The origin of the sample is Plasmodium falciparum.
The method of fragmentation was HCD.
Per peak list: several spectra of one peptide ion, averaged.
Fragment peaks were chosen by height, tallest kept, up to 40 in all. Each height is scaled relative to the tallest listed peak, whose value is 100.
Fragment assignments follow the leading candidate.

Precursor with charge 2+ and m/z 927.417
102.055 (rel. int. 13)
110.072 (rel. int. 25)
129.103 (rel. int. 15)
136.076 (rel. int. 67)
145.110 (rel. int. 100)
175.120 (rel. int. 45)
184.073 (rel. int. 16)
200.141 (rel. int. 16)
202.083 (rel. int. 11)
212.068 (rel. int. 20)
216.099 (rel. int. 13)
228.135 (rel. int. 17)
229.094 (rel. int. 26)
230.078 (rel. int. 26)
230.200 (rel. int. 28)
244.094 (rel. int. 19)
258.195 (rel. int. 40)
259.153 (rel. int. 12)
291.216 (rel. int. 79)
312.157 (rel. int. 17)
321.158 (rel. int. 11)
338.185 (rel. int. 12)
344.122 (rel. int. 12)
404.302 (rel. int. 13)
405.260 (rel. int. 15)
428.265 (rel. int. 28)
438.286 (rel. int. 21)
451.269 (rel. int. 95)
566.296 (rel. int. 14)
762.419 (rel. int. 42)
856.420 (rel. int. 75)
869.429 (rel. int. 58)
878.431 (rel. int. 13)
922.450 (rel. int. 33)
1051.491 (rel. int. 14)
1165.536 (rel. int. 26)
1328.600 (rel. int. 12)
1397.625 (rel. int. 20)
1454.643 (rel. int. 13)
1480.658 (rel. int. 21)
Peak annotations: 175.120 = y1 +R | 338.185 = y2 +Y | 451.269 = y3 +L | 566.296 = y4 +D | 762.419 = y6 +PV | 922.450 = y7 +C(cam) | 1051.491 = y8 +E | 1165.536 = y9 +N | 1328.600 = y10 +Y | 258.195 = b1 +(itraq4)-L | 321.158 = y2-17 | 1397.625 = y11-98 | 428.265 = b3-98 | 230.200 = a1 | 878.431 = p-98^2 | 216.099 = internal NE-28 | 244.094 = internal NE | 312.157 = internal PVD | 102.055 = immonium E | 136.076 = immonium Y | 145.110 = intact tag
Proposed peptides:
1) (itraq4)-LTS(ph)YNEC(cam)PVDLYR (0.95)
Modified residues: an iTRAQ 4-plex tag on the N-terminus, phosphorylation on S3 and carbamidomethylation on C7
Elemental formula: C75[13C]3H121N19[15N]O28PS
Theoretical neutral mass: 1852.8189 Da
Matched intensity: 57%